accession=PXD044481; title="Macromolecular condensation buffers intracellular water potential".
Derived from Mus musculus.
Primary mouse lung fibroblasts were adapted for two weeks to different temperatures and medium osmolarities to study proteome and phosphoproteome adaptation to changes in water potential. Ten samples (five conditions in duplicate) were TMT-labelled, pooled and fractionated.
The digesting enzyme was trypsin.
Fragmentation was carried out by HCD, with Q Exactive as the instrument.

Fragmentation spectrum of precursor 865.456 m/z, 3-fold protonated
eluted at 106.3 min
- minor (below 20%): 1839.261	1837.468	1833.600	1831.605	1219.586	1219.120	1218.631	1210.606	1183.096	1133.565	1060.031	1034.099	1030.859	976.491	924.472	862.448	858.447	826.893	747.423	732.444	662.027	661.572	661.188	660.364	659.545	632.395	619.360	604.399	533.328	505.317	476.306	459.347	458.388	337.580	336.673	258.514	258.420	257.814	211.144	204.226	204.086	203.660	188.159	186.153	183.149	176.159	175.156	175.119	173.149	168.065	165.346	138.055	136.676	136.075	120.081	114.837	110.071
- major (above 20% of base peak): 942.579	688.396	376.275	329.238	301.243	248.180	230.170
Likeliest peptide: (tmt)-VFGVDDNQDYNRPIINEK(tmt)
Posterior probability: 99%
Runners-up: none found
Mods: a TMT 6/10/11-plex tag on the N-terminus and a TMT 6/10/11-plex tag on K18
Molecular formula: C109[13C]8H182N28[15N]2O36
Matched intensity: 67%
Bond coverage: 13 of 17
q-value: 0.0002
Organism: Mus musculus
Ions assigned: {"376.275": "y1 +K(tmt)", "505.317": "y2 +E", "619.360": "y3 +N", "732.444": "y4 +I", "942.579": "y6 +PI", "688.396": "y9^2 +YNR", "924.472": "y13^2", "1060.031": "y16^2 +GVD", "1133.565": "y17^2 +F", "329.238": "b1 +(tmt)-V", "476.306": "b2 +F", "533.328": "b3 +G", "632.395": "b4 +V", "747.423": "b5 +D", "862.448": "b6 +D", "976.491": "b7 +N", "1219.586": "b9 +QD", "826.893": "b12^2 +YNR", "858.447": "y12-NH3^2", "301.243": "a1", "604.399": "a4", "183.149": "int(PI-CO)", "211.144": "int(PI)", "120.081": "immonium F", "136.075": "immonium Y", "230.170": "whole tag"}